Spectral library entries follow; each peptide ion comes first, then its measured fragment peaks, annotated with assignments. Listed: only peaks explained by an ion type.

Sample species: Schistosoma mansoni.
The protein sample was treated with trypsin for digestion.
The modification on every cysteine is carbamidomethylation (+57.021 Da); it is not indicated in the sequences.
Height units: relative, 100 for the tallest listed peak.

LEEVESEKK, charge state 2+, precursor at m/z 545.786
	84.04(9) imm. E-18
	84.08(34) imm. K-17
	86.10(100) imm. L/I
	102.06(15) imm. E
	129.10(31) y1-18
	147.11(8) y1
	215.14(63) a2
	243.13(41) b2
	275.21(11) y2
	372.18(9) b3
	491.29(12) y4
	620.32(14) y5
	719.39(21) y6
	830.43(13) y7-18
	848.44(64) y7
	977.47(27) y8
Estimated confidence: near certain, 99%

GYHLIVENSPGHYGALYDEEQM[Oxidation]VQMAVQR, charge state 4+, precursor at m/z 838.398
	303.18(16) y2
	340.14(24) b3-18
	358.15(75) b3
	402.24(27) y3
	471.24(55) b4
	473.28(33) y4
	584.32(35) b5
	604.32(56) y5
	683.39(18) b6
	732.38(100) y6
	831.46(81) y7
	914.49(21) y8-64
	978.49(16) y8
	1595.76(53) b15
	1708.85(38) b16
	2115.98(27) b19
Estimated confidence: near certain, 99%

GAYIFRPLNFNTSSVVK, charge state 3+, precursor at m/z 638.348
	136.08(100) imm. Y
	147.11(15) y1
	233.17(4) int. IF-28
	234.12(5) int. NF-28
	246.18(12) y2
	261.16(2) int. IF
	262.12(2) int. NF
	292.13(14) b3
	304.18(3) int. FR
	417.26(4) int. IFR
	432.28(3) y4
	519.31(4) y5
	620.36(6) y6
	734.40(6) y7
	881.47(3) y8
	1205.65(5) y11
	1491.79(6) y13-17
	1508.82(25) y13
	1621.91(15) y14
Estimated confidence: near certain, 99%

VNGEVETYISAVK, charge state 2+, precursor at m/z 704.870
	102.06(11) imm. E
	129.10(16) y1-18
	130.09(9) y1-17
	136.08(47) imm. Y
	147.11(22) y1
	172.07(14) int. NG
	186.12(6) a2
	187.07(7) int. GE
	197.09(17) b2-17
	201.12(6) int. IS
	214.12(27) b2
	229.12(9) int. EV
	246.18(9) y2
	253.13(8) b3-18
	254.11(5) b3-17
	271.14(18) b3
	286.14(9) int. GEV
	301.11(27) int. NGE
	317.22(10) y3
	372.19(8) a4
	382.17(11) b4-18
	383.16(28) b4-17
	394.16(5) int. ETY
	400.18(15) b4
	404.25(42) y4
	517.33(19) y5
	680.40(27) y6
	781.45(50) y7
	892.48(10) y8-18
	910.49(100) y8
	1009.56(92) y9
	1138.60(7) y10
	1195.62(53) y11
Estimated confidence: near certain, 99%